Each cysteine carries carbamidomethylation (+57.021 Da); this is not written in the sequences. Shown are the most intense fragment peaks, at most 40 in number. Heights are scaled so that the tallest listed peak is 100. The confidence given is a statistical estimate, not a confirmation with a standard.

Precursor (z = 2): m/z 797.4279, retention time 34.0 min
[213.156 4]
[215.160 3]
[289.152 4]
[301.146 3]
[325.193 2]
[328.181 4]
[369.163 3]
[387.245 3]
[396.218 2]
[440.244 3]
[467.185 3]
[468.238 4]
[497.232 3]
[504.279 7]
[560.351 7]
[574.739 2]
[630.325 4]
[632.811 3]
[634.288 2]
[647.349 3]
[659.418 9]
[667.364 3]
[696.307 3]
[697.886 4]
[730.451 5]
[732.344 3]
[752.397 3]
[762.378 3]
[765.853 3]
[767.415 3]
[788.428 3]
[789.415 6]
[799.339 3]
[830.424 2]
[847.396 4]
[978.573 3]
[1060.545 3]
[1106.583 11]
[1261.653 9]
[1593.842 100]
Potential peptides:
1. AQTLSDTFAVSAVKR | high, 90%
Chemical formula: C69H116N20O23
Precursor mass error: -6.9 ppm
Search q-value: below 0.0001
Precursor neutral mass: 1592.841 Da
Stretches of unproven order: A1-Q2, L4-D6, T7-F8, S11-R15
What each peak is: 560.351 [y5], 659.418 [y6], 730.451 [y7], 978.573 [y9], 697.886 [y13²⁺], 301.146 [b3], 396.218 [b4-H2O], 788.428 [parent-H2O²⁺]

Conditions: The enzyme used for digestion was trypsin.